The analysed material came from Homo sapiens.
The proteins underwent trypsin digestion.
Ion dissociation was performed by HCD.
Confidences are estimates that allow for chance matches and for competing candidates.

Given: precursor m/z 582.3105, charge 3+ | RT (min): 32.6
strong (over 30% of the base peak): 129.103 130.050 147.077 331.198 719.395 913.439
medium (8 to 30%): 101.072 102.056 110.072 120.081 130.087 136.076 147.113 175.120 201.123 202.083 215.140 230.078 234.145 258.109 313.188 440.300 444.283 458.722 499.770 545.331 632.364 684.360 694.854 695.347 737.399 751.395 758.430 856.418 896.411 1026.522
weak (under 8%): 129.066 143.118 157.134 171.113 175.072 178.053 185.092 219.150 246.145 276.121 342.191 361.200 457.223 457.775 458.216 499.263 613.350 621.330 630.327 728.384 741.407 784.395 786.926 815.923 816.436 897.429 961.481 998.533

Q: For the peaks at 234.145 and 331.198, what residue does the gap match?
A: Gap: 97.053 | Match: proline (P) | Residue mass: 97.053

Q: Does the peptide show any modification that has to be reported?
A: None.

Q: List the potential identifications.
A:
1. NDLRIEDGISSTLPSK, probability 0.99

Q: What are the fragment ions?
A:
102.056	imm(E)
129.103	y1-H2O
130.087	y1-NH3
143.118	internal GI-CO
147.077	internal SS-CO
147.113	y1
171.113	internal GI
175.072	internal SS
185.092	internal PS
201.123	internal IS
202.083	a2
215.140	internal TL
230.078	b2
234.145	y2
258.109	internal SST-H2O
276.121	internal SST
313.188	y3-H2O
331.198	y3
444.283	y4
457.223	b8 2+
499.263	b4
545.331	y5
632.364	y6
719.395	y7
758.430	y14 2+
856.418	b7
896.411	b8-NH3
913.439	b8
998.533	a9
1026.522	b9

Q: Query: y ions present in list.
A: y1, y2, y3, y4, y5, y6, y7 and y14.

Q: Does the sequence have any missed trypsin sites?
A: 1 altogether: after R4.

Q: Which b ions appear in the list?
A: b2, b4, b7, b8 and b9.

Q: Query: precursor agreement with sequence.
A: By calculation the m/z is 582.3074, which means an error of +5.4 ppm.